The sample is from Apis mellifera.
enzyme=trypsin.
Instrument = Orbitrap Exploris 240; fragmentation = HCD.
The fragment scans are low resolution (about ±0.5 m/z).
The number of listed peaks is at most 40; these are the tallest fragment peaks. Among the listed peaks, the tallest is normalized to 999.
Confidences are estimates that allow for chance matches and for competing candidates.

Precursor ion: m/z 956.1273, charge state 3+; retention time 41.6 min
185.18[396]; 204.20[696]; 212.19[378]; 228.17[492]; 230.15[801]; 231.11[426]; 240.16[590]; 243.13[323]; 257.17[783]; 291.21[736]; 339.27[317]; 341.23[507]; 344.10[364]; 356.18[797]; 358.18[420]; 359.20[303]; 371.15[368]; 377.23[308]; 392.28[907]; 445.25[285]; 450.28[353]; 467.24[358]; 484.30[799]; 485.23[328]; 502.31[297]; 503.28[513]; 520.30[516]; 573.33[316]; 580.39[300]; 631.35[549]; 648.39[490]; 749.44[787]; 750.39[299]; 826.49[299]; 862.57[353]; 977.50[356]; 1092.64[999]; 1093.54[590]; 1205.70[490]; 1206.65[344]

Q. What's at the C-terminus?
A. K, lysine.

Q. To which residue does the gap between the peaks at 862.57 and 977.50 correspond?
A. They sit 114.93 apart, and that matches aspartate (D) (residue mass 115.03).

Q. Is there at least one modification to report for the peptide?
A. No reportable modification.

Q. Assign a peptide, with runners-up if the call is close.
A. LNQQLNDFTQQTTEIDDLTQQTSGK (prob. 0.99)

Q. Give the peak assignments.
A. 204.20 (y2) | 228.17 (b2) | 291.21 (y3) | 339.27 (b3-NH3) | 356.18 (b3) | 392.28 (y4) | 467.24 (b4-NH3) | 484.30 (b4) | 485.23 (b4 M+1) | 502.31 (y5-H2O) | 520.30 (y5) | 580.39 (b5-NH3) | 648.39 (y6) | 749.44 (y7) | 750.39 (y7 M+1) | 826.49 (b7) | 862.57 (y8) | 977.50 (y9) | 1092.64 (y10) | 1093.54 (y10 M+1) | 1205.70 (y11) | 1206.65 (y11 M+1)

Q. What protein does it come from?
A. Bee antiviral protein-1 (bap-1, A0A222LPT2), residues 627 to 651; number of other genes with the same peptide: 1.